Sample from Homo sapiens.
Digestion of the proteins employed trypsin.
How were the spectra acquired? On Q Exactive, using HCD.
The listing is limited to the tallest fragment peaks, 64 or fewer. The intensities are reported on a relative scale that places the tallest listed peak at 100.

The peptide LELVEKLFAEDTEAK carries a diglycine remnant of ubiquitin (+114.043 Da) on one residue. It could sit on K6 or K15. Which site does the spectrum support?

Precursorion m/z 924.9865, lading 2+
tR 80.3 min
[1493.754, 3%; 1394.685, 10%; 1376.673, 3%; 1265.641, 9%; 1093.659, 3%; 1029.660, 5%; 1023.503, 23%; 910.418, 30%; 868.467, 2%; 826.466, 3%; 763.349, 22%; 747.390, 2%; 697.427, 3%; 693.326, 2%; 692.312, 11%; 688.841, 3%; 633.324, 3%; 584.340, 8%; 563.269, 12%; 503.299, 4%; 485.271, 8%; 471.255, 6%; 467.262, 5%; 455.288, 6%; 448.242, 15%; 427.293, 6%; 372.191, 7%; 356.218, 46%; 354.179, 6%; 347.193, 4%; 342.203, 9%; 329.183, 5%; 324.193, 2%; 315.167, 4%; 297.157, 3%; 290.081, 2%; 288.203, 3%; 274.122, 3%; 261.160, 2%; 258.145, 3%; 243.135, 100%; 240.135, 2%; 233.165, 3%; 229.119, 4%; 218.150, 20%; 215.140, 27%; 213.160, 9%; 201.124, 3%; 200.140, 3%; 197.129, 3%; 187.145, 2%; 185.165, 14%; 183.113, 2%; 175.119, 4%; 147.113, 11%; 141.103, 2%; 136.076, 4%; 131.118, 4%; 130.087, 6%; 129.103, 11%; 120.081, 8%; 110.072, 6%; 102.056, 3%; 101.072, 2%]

Take y7 at 763.349, y8 at 910.418 and y9 at 1023.503: this evidence fits K6 and not K15. The modification is located at K6, i.e. LELVEK(gg)LFAEDTEAK.

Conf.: 99%
Ions assigned:
mz,ion
243.135,b2
356.218,b3
910.418,y8
215.140,a2
1023.503,y9
763.349,y7
218.150,y2
448.242,y4
185.165,internal-LV-CO
563.269,y5
147.113,y1
129.103,y1-H2O
692.312,y6
1394.685,y11
1265.641,y10
213.160,internal-LV
342.203,internal-ELV
485.271,internal-EK(gg)L
120.081,immonium F
584.340,internal-LVEK(gg)
372.191,internal-EK(gg)
455.288,b4
130.087,y1-NH3
427.293,a4
471.255,internal-VEK(gg)
354.179,internal-EK(gg)-H2O
467.262,internal-EK(gg)L-H2O
329.183,y3-H2O
347.193,y3
229.119,internal-VE
503.299,internal-K(gg)LF
201.124,y2-NH3
826.466,b6
233.165,internal-LF-CO
200.140,y2-H2O
102.056,immonium E
633.324,y10++
1493.754,y12
1376.673,y11-H2O
688.841,y11-H2O++
261.160,internal-LF
324.193,internal-ELV-H2O